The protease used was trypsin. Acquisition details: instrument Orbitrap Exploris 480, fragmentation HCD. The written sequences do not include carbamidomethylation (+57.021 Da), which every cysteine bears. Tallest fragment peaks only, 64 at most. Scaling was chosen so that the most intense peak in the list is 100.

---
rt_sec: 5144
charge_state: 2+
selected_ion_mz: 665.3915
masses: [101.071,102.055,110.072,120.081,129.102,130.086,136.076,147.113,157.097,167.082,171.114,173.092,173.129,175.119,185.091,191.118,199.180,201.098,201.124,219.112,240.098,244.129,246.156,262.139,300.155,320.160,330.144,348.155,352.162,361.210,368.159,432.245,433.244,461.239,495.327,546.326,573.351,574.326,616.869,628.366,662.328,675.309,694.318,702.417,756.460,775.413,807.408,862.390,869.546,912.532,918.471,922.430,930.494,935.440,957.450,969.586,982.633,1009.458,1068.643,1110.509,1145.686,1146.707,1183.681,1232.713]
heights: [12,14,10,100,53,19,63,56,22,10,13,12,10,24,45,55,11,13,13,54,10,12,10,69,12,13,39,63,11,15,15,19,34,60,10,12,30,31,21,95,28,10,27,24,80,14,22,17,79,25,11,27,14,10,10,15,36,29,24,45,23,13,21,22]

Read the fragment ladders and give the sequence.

Neutral precursor mass: 1328.768 Da, from m/z 665.3915 at charge 2+.

Start at 19.018 (water plus a proton) and follow the y series from the C-terminus:
y1 147.113: +128.095 = K
y2 262.139: +115.026 = D
y3 361.210: +99.071 = V
y4 432.245: +71.035 = A
y6 628.366: +196.121 = perhaps P + V (order unknown)
y7 756.460: +128.094 = K
y8 869.546: +113.086 = L/I
y9 982.633: +113.087 = L/I
y10 1145.686: +163.053 = Y
y11 1232.713: +87.027 = S
Delta (MH+ - last y): 97.06 = P

b ladder as read from the N-terminus, with a proton (1.007) as the base:
b2 185.091: +184.084 = perhaps P + S (order unknown)
b3 348.155: +163.064 = Y
b4 461.239: +113.084 = L/I
b5 574.326: +113.087 = L/I
b6 702.417: +128.091 = K
b? 969.586: +267.169 = unidentified residues
b? 1068.643: +99.057 = V
b? 1183.681: +115.038 = D
Subtract the last b ion from the whole peptide (MH+, less water): 128.08 = K

That gives PSYLLK<196.121>AVDK; these steps do not settle the rest. L = Leu or Ile.

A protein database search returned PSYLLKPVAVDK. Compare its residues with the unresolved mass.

196.121: PV, 196.121 by calculation
Peptide mass: 1328.770 Da (calculated).

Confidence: almost certain
Assignments: y1-H2O (129.10) | y1-NH3 (130.09) | imm Y (136.08) | y1 (147.11) | a2 (157.10) | b2-H2O (167.08) | int. VA (171.11) | b2 (185.09) | y2-H2O (244.13) | y2 (262.14) | a3 (320.16) | b3-H2O (330.14) | b3 (348.16) | y3 (361.21) | y4 (432.25) | a4 (433.24) | b4 (461.24) | a5 (546.33) | y10(2+) (573.35) | b5 (574.33) | y11(2+) (616.87) | y6 (628.37) | b6 (702.42) | y7 (756.46) | y8 (869.55) | b9 (969.59) | y9 (982.63) | b10 (1068.64) | y10 (1145.69) | b11 (1183.68) | y11 (1232.71)